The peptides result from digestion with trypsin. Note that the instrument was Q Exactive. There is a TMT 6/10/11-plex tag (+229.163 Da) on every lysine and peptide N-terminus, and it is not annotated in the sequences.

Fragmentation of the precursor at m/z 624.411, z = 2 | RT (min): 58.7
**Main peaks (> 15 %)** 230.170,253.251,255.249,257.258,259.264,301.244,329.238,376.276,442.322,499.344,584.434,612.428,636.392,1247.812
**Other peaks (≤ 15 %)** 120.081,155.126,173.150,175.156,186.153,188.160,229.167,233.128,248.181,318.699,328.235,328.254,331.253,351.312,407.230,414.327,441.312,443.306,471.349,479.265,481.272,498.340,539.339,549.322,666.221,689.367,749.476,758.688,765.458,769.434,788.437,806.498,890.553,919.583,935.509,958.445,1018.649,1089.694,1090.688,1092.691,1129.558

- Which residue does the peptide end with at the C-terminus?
  K = lysine.

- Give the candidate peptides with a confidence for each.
  1. VLGLPYK | confident

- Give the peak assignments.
  * 230.170 = tag ion
* 301.244 = a1
* 329.238 = b1
* 376.276 = y1
* 414.327 = a2
* 442.322 = b2
* 471.349 = a3
* 499.344 = b3
* 539.339 = y2
* 584.434 = a4
* 612.428 = b4
* 636.392 = y3
* 749.476 = y4
* 806.498 = y5
* 919.583 = y6
* 1247.812 = p

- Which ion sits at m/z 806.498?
  m/z: 806.498 | Ion: y5 | Description: the last 5 residues (GLPYK), charge 1+

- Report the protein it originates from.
  Serpin domain-containing protein (KIW84_051540, A0A9D4WLB9, Pisum sativum), residues 221 to 227; it is shared, with other genes numbering 1.

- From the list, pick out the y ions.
  y1, y2, y3, y4, y5 and y6.

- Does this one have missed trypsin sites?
  It has none.